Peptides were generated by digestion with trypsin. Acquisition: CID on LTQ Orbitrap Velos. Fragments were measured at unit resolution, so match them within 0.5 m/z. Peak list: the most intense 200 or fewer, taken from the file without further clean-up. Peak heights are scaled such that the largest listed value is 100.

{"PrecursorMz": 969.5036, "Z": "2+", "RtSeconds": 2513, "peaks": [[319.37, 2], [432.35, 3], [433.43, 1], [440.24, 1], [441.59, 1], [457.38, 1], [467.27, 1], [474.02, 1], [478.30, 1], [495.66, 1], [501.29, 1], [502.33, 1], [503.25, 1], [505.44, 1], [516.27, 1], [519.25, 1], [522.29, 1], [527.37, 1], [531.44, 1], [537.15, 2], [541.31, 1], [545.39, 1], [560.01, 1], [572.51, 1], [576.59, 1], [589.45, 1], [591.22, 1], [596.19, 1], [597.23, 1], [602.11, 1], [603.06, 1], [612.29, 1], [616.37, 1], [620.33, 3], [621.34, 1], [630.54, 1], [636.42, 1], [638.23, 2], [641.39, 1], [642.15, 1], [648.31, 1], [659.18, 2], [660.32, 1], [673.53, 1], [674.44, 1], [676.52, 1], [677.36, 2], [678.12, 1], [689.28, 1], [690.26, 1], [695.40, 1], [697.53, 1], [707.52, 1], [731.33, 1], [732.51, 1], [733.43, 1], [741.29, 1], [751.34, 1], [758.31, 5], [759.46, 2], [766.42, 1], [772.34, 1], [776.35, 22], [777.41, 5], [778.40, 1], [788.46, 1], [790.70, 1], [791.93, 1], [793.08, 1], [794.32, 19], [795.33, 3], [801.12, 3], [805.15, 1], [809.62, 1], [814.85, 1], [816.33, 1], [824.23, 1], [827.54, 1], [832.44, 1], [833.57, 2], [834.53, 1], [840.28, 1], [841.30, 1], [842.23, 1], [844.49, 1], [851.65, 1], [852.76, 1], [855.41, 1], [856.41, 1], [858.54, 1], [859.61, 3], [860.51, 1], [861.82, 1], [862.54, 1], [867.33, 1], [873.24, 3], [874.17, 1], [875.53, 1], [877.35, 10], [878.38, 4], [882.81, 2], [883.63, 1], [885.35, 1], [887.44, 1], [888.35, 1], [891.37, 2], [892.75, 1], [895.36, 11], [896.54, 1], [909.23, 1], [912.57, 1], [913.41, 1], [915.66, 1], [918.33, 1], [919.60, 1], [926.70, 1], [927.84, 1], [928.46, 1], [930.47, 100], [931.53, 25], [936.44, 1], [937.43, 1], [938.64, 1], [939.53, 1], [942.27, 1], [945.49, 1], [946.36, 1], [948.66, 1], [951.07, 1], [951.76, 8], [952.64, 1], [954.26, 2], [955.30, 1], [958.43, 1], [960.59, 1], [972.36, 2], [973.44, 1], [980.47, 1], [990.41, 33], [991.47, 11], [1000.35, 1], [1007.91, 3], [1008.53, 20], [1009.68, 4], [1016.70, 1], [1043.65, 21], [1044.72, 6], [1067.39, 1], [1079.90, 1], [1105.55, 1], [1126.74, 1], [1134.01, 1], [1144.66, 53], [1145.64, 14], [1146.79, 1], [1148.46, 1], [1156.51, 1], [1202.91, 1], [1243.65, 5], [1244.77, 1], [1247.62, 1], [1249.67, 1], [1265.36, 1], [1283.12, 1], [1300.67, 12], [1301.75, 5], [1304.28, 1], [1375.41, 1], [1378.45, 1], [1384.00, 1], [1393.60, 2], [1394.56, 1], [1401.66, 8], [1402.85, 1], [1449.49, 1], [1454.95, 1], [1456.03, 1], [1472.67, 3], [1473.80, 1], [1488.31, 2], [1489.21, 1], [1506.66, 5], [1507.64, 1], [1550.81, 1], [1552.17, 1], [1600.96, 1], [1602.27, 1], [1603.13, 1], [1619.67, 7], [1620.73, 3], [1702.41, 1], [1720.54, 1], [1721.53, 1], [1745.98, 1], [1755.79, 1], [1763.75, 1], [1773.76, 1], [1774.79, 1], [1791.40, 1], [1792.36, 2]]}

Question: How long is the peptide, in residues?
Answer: The peptide has 19 residues.

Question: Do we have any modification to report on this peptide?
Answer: Yes. Modification list: carbamidomethylation on C12.

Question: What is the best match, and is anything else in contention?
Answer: SSYQATGVTLPC(+57.02)GAIITAK - 99%

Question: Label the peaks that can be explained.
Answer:
mz,ion
432.35,y4
433.43,y4 iso1
620.33,b6-H2O
621.34,b6-H2O iso1
638.23,b6
677.36,b7-H2O
776.35,b8-H2O
794.32,b8
795.33,b8 iso1
801.12,y16^2
877.35,b9-H2O
895.36,b9
896.54,b9 iso1
930.47,y9
931.53,y9 iso1
990.41,b10-H2O
1008.53,b10
1009.68,b10 iso1
1043.65,y10
1044.72,y10 iso1
1144.66,y11
1145.64,y11 iso1
1243.65,y12
1244.77,y12 iso1
1300.67,y13
1301.75,y13 iso1
1401.66,y14
1402.85,y14 iso1
1472.67,y15
1473.80,y15 iso1
1506.66,b15
1507.64,b15 iso1
1619.67,b16
1620.73,b16 iso1